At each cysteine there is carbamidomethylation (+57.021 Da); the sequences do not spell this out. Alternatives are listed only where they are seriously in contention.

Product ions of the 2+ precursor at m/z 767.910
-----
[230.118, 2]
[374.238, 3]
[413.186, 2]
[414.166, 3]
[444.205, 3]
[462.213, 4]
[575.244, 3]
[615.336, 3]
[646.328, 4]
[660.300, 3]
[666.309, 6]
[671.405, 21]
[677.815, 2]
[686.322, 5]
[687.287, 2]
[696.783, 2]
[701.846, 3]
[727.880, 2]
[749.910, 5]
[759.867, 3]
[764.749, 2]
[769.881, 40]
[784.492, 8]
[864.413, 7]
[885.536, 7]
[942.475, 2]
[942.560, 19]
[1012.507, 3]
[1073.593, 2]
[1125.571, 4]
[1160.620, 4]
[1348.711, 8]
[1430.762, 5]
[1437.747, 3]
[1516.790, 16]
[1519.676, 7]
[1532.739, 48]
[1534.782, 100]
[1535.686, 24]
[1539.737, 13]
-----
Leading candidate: VSTSSMGTLPK(lac)QVK
Match probability: 85%
Modifications: lactylation on K11 | Theoretical neutral mass: 1533.8072 Da | Intensity explained: 23% | Backbone bonds with an ion: 8 of 13 | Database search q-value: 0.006 | From protein: Hydroxymethylglutaryl-CoA lyase, mitochondrial (Hmgcl, P38060) | Neutral mass: 1533.805 Da | Peptide ends: one end was not made by the enzyme
Peak assignments:
- 374.238: y3+
- 444.205: b5-H2O+
- 462.213: b5+
- 575.244: b6-H2O+
- 615.336: y11-H2O++
- 671.405: y5+
- 784.492: y6+
- 864.413: b9+
- 885.536: y7+
- 942.560: y8+
- 1073.593: y9+
- 1160.620: y10+
- 1348.711: y12+

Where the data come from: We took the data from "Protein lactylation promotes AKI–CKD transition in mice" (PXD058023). The sample material stems from Mus musculus. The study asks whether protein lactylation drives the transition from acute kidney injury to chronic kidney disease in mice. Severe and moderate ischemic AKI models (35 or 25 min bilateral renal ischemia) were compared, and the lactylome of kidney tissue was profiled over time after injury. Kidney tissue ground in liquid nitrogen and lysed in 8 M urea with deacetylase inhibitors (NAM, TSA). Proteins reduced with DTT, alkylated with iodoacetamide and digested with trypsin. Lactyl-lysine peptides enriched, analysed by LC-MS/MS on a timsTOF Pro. Experimental condition: material: kidney. Protease used: trypsin. The instrument used was timsTOF Pro. These are deconvoluted peaks, so an ion of higher charge, the precursor included, can appear at its 1+ m/z.